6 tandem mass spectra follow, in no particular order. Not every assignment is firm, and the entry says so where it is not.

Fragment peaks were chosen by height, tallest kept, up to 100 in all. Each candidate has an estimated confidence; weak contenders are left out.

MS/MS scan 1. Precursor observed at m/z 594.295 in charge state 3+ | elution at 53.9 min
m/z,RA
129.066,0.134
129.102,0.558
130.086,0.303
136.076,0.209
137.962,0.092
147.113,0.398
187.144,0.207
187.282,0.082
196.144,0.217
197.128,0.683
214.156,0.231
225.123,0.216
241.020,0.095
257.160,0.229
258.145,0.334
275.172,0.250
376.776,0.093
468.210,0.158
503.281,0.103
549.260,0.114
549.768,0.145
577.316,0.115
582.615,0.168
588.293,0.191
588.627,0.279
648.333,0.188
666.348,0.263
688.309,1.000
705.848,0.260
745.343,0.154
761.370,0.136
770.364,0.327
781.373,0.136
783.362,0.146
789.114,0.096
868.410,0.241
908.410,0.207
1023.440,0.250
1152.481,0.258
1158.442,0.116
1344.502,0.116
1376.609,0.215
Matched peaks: 147.113 [y(1) +K]; 275.172 [y(2) +Q]; 503.281 [y(4) +N(deam)I]; 666.348 [y(5) +Y]; 781.373 [y(6) +D]; 868.410 [y(7) +S]; 648.333 [y(11)^2]; 705.848 [y(12)^2 +D]; 770.364 [y(13)^2 +E]; 129.102 [y(1)-18]; 130.086 [y(1)-17]; 257.160 [y(2)-18]; 258.145 [y(2)-17]; 761.370 [y(13)-18^2]; 225.123 [b(2)-17]; 468.210 [b(4)-18]; 783.362 [b(7)-17]; 549.260 [b(10)-18^2]; 1376.609 [b(12)-17]; 688.309 [b(12)-18^2]; 745.343 [b(13)-17^2]; 214.156 [a(2)]; 588.293 [parent-18^3]; 588.627 [parent-17^3]; 136.076 [immonium Y]
Assignment: QLEDGRTLSDYN(deam)IQK
Assignment confidence: strong
Modifications: deamidation on N12
Calculated mass: 1779.8639 Da
Intensity explained: 68%

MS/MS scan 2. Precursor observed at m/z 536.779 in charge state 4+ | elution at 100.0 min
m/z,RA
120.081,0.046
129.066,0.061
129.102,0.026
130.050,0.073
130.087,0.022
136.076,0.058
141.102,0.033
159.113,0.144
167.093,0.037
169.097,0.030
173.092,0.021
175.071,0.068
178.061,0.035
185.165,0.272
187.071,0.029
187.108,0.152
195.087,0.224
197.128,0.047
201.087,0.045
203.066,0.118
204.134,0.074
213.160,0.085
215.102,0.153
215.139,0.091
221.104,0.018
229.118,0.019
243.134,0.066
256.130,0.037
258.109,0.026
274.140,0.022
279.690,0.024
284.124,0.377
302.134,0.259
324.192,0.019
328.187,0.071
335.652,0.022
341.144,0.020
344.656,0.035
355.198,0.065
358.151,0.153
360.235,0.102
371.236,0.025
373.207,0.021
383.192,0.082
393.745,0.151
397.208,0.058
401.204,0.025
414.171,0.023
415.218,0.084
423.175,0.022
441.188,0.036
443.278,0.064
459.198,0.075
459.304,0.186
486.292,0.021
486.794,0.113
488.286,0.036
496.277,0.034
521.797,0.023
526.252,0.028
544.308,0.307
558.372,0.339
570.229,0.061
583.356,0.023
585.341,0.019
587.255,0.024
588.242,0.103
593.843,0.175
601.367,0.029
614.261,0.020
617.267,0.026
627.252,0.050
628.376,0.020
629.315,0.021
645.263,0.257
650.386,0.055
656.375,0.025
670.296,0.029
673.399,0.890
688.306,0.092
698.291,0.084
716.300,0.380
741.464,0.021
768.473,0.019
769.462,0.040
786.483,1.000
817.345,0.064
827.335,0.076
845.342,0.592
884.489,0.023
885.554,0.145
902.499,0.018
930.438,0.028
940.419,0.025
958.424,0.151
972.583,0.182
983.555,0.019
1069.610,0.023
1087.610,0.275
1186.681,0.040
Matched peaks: no assignments
Assignment: no confident match

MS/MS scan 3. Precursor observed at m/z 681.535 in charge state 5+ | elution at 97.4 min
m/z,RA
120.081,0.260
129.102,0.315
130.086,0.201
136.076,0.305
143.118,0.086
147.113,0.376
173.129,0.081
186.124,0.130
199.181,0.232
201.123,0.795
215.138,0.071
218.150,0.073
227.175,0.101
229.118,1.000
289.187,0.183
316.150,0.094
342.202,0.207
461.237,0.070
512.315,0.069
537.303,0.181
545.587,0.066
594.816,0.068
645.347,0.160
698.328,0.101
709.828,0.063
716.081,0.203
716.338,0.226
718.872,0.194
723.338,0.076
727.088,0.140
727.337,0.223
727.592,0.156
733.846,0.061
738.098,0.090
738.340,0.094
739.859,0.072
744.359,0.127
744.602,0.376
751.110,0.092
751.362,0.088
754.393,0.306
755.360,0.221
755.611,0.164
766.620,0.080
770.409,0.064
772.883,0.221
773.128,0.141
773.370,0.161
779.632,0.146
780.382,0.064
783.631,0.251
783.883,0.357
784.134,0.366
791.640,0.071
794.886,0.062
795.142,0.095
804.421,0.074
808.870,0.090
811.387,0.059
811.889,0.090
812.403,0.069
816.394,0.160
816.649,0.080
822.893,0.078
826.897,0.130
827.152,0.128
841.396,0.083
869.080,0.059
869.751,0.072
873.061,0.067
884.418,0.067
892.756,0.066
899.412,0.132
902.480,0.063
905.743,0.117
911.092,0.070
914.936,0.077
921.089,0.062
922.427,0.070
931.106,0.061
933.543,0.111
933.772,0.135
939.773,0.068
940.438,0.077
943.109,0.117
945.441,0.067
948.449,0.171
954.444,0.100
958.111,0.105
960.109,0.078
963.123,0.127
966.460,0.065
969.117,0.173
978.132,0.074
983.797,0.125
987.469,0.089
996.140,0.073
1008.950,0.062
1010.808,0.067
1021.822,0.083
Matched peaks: 147.113 [y(1) +K]; 218.150 [y(2) +A]; 289.187 [y(3) +A]; 461.237 [y(5) +GD]; 537.303 [y(10)^2]; 594.816 [y(11)^2 +D]; 645.347 [y(12)^2 +T]; 718.872 [y(13)^2 +F]; 754.393 [y(14)^2 +A]; 960.109 [y(26)^3]; 983.797 [y(27)^3 +A]; 229.118 [b(2) +VE]; 342.202 [b(3) +I]; 899.412 [b(16)^2]; 129.102 [y(1)-18]; 130.086 [y(1)-17]; 808.870 [b(15)-18^2]; 940.438 [b(17)-17^2]; 201.123 [a(2)]; 120.081 [immonium F]; 136.076 [immonium Y]
Assignment: VEIIANDQGNRTTPSYVAFTDTERLIGDAAK plus a calcium ion in place of two protons (+37.947 Da), site not determined
Assignment confidence: weak

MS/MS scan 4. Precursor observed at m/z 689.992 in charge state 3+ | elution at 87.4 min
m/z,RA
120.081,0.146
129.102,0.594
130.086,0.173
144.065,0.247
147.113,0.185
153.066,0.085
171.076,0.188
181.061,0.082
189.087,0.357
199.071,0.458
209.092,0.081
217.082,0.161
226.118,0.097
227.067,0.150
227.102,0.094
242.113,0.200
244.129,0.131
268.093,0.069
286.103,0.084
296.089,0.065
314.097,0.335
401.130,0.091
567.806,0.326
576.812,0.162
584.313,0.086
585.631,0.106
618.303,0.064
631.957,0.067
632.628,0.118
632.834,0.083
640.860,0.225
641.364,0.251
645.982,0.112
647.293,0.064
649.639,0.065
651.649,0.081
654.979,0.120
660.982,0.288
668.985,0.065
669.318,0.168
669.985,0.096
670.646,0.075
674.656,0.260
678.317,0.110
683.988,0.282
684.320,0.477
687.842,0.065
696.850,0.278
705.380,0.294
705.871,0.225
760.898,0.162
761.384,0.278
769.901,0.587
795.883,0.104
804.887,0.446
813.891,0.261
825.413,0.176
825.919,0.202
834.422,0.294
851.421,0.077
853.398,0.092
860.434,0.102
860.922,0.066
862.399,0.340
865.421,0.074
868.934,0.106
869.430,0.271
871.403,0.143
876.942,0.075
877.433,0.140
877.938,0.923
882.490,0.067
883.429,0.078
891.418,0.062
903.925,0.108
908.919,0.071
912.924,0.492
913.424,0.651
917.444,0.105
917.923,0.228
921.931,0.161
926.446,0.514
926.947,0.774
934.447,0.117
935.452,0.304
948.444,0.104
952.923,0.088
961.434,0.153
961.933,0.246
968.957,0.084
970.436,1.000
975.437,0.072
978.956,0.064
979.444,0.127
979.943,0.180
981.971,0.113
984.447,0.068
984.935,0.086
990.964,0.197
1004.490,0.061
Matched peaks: 147.113 [y(1) +K]; 882.490 [y(7)]; 584.313 [y(9)^2 +RE]; 640.860 [y(10)^2 +I]; 705.380 [y(11)^2 +E]; 769.901 [y(12)^2 +E]; 834.422 [y(13)^2 +E]; 877.938 [y(14)^2 +S]; 585.631 [y(14)^3]; 926.446 [y(15)^2 +D(-h2o)]; 651.649 [y(16)^3 +T]; 217.082 [b(2) +DT]; 314.097 [b(3) +D(-h2o)]; 401.130 [b(4) +S]; 903.925 [b(15)^2]; 961.434 [b(16)^2 +D]; 129.102 [y(1)-18]; 130.086 [y(1)-17]; 244.129 [y(2)-18]; 760.898 [y(12)-18^2]; 761.384 [y(12)-17^2]; 825.413 [y(13)-18^2]; 868.934 [y(14)-18^2]; 869.430 [y(14)-17^2]; 917.444 [y(15)-18^2]; 199.071 [b(2)-18]; 296.089 [b(3)-18]; 952.923 [b(16)-17^2]; 189.087 [a(2)]; 286.103 [a(3)]; 683.988 [parent-18^3]; 684.320 [parent-17^3]; 120.081 [immonium F]; 641.364 [y(10)^2 iso1]; 825.919 [y(13)-18^2 iso1]; 926.947 [y(15)^2 iso1]; 961.933 [b(16)^2 iso1]
Assignment: DTD(-h2o)SEEEIREAFRVFDK
Assignment confidence: weak
Runners-up: DT(-h2o)DSEEEIREAFRVFDK [very weak]; D(-h2o)TDSEEEIREAFRVFDK [very weak]

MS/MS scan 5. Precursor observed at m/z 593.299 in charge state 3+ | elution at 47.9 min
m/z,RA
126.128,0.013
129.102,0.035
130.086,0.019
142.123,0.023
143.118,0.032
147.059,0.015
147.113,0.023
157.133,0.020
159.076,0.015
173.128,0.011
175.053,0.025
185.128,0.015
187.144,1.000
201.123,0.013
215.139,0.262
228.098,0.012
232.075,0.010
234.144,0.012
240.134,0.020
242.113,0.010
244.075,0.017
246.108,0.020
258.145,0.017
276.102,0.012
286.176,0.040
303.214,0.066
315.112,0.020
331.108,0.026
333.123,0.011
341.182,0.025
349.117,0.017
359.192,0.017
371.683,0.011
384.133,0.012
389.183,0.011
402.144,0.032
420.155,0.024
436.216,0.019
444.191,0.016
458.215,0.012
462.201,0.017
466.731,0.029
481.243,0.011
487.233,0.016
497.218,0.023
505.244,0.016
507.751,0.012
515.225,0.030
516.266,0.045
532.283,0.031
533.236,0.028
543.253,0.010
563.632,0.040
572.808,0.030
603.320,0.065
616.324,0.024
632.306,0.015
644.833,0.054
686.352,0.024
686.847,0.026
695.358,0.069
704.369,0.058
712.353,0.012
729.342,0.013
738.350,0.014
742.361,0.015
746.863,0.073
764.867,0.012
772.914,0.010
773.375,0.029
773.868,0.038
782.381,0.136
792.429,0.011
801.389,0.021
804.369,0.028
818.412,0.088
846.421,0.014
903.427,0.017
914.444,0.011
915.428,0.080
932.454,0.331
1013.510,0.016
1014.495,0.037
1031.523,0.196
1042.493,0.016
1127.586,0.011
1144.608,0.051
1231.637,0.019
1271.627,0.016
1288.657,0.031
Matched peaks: no assignments
Assignment: none found

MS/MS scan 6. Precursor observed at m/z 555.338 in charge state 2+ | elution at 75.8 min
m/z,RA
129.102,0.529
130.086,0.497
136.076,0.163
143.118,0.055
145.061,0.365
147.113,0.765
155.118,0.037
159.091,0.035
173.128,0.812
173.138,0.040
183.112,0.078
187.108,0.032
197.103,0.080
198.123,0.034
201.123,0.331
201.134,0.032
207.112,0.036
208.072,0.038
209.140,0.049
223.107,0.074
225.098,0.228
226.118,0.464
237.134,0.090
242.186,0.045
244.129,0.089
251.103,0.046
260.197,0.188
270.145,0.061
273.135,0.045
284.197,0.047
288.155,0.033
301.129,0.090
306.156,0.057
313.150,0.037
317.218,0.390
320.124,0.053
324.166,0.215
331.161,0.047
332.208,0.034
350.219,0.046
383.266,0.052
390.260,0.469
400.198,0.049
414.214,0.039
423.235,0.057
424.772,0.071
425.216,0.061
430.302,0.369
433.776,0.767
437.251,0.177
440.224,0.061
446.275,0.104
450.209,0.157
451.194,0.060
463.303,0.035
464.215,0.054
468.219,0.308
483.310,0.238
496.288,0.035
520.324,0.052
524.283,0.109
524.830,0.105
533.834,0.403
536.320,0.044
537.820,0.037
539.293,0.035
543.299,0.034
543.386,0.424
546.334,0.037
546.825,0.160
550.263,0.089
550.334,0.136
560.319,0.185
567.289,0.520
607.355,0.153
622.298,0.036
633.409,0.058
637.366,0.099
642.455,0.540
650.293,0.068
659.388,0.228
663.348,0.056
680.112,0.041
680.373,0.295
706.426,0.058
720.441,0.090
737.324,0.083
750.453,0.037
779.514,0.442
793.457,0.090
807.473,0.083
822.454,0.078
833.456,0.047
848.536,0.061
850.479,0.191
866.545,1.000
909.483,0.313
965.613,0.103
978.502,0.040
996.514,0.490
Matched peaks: 147.113 [y(1) +K]; 260.197 [y(2) +L]; 317.218 [y(3) +G]; 430.302 [y(4) +I]; 543.386 [y(5) +I]; 642.455 [y(6) +V]; 779.514 [y(7) +H]; 390.260 [y(7)^2]; 866.545 [y(8) +S]; 433.776 [y(8)^2]; 965.613 [y(9) +V]; 483.310 [y(9)^2]; 145.061 [b(1) +(carb)-T]; 244.129 [b(2) +V]; 331.161 [b(3) +S]; 468.219 [b(4) +H]; 567.289 [b(5) +V]; 680.373 [b(6) +I]; 793.457 [b(7) +I]; 850.479 [b(8) +G]; 129.102 [y(1)-18]; 130.086 [y(1)-17]; 242.186 [y(2)-18]; 848.536 [y(8)-18]; 424.772 [y(8)-18^2]; 226.118 [b(2)-18]; 313.150 [b(3)-18]; 450.209 [b(4)-18]; 440.224 [a(4)]; 539.293 [a(5)]; 546.334 [parent-18^2]; 546.825 [parent-17^2]; 187.108 [int(VS)]; 197.103 [int(SH-28)]; 209.140 [int(HV-28)]; 225.098 [int(SH)]; 237.134 [int(HV)]; 284.197 [int(IIG)]; 306.156 [int(VSH-18)]; 324.166 [int(VSH)]; 350.219 [int(HVI)]; 383.266 [int(VIIG)]; 423.235 [int(VSHV)]; 437.251 [int(SHVI)]; 463.303 [int(HVII)]
Assignment: (carb)-TVSHVIIGLK
Assignment confidence: strong
Modifications: carbamylation on the N-terminus
Calculated mass: 1108.6604 Da
Intensity explained: 65%

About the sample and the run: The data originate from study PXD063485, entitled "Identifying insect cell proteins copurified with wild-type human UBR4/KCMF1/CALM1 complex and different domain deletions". The sample was prepared from Trichoplusia ni. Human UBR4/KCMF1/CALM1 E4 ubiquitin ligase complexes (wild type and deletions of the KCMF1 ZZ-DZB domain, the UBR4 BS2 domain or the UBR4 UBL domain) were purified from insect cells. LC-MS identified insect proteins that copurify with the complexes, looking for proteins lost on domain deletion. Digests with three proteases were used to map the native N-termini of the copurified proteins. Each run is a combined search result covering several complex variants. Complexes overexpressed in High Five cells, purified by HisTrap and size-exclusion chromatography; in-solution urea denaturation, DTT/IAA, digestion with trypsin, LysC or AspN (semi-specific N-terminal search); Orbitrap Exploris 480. Experimental condition: strain: High Five cells; material: purified recombinant human UBR4/KCMF1/CALM1 complex with copurified insect proteins; extract: HisTrap affinity and size-exclusion purification. The protein sample was treated with trypsin for digestion. Instrument = Orbitrap Exploris 480; fragmentation = HCD.